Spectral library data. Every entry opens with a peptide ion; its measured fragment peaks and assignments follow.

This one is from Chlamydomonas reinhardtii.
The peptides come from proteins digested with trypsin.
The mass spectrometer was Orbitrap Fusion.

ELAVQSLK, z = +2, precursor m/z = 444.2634
pico 68.015 intens. 2; pico 72.081 intens. 100 imm V; pico 73.047 intens. 3; pico 84.045 intens. 19 imm E-H2O
pico 84.081 intens. 7 imm K-NH3; pico 86.097 intens. 58 imm L/I; pico 91.058 intens. 4; pico 100.112 intens. 4
pico 101.071 intens. 12 imm Q; pico 102.055 intens. 13 a1; pico 114.066 intens. 6; pico 116.107 intens. 2
pico 129.066 intens. 10; pico 129.102 intens. 18 y1-H2O; pico 130.086 intens. 12 y1-NH3; pico 141.066 intens. 8
pico 143.118 intens. 47 AV-CO internal; pico 147.112 intens. 35 y1; pico 157.133 intens. 2 LA-CO internal; pico 167.055 intens. 4
pico 170.117 intens. 4; pico 171.113 intens. 19 AV internal; pico 173.128 intens. 7 SL-CO internal; pico 185.127 intens. 2 LA internal
pico 197.128 intens. 93; pico 198.088 intens. 7 QS-H2O internal; pico 201.123 intens. 2 SL internal; pico 215.139 intens. 94 a2
pico 216.097 intens. 7 QS internal; pico 225.123 intens. 18 b2-H2O; pico 228.133 intens. 9 VQ internal; pico 243.133 intens. 13 b2
pico 260.196 intens. 19 y2; pico 268.165 intens. 10; pico 287.681 intens. 4 y5 2+; pico 296.160 intens. 19 b3-H2O
pico 297.157 intens. 5 VQS-H2O internal; pico 299.171 intens. 7 AVQ internal; pico 311.171 intens. 7 QSL-H2O internal; pico 315.166 intens. 4 VQS internal
pico 329.181 intens. 6 QSL internal; pico 329.217 intens. 2 y3-H2O; pico 341.017 intens. 2; pico 341.180 intens. 2
pico 347.228 intens. 52 y3; pico 353.217 intens. 2; pico 359.028 intens. 22; pico 367.233 intens. 16
pico 368.192 intens. 9; pico 386.202 intens. 11 AVQS internal; pico 395.227 intens. 4 b4-H2O; pico 410.239 intens. 3
pico 439.266 intens. 2; pico 440.251 intens. 5; pico 457.277 intens. 33 y4-H2O; pico 458.260 intens. 48 y4-NH3
pico 475.287 intens. 71 y4; pico 481.275 intens. 6; pico 557.328 intens. 2 y5-NH3; pico 574.354 intens. 50 y5
pico 627.382 intens. 2 y6-H2O; pico 628.366 intens. 4 y6-NH3; pico 645.391 intens. 89 y6; pico 758.476 intens. 3 y7
How sure: near certain

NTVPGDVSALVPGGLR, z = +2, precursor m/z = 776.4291
pico 136.076 intens. 15; pico 150.781 intens. 9; pico 150.784 intens. 9; pico 173.476 intens. 9
pico 173.487 intens. 12; pico 173.491 intens. 6; pico 175.087 intens. 8; pico 187.387 intens. 6
pico 198.087 intens. 13 b2-H2O; pico 216.098 intens. 23 b2; pico 242.173 intens. 6; pico 269.159 intens. 7
pico 270.108 intens. 10 PGD internal; pico 297.155 intens. 23 b3-H2O; pico 306.160 intens. 9; pico 310.955 intens. 6
pico 315.166 intens. 14 b3; pico 316.334 intens. 6; pico 341.182 intens. 6; pico 418.708 intens. 7
pico 499.298 intens. 39 y5; pico 499.916 intens. 7; pico 501.074 intens. 6; pico 547.882 intens. 6
pico 554.732 intens. 7; pico 569.874 intens. 6; pico 581.096 intens. 7; pico 589.418 intens. 7
pico 591.682 intens. 6; pico 598.208 intens. 6; pico 598.367 intens. 11 y6; pico 619.347 intens. 47 y13 2+
pico 644.310 intens. 7; pico 657.668 intens. 6; pico 685.833 intens. 6; pico 699.429 intens. 7
pico 711.450 intens. 12 y7; pico 714.951 intens. 6; pico 733.602 intens. 6; pico 735.577 intens. 8
pico 782.486 intens. 7 y8; pico 805.369 intens. 8; pico 807.562 intens. 6; pico 850.805 intens. 8
pico 869.519 intens. 21 y9; pico 880.746 intens. 10; pico 912.375 intens. 6; pico 957.920 intens. 6
pico 968.590 intens. 9 y10; pico 981.107 intens. 7; pico 996.547 intens. 6; pico 1047.405 intens. 6
pico 1068.577 intens. 6; pico 1140.636 intens. 11 y12; pico 1155.888 intens. 7; pico 1211.445 intens. 6
pico 1237.689 intens. 100 y13; pico 1267.087 intens. 7; pico 1310.803 intens. 6; pico 1316.124 intens. 7
pico 1383.071 intens. 7; pico 1389.203 intens. 6; pico 1405.097 intens. 8; pico 1553.432 intens. 6
How sure: near certain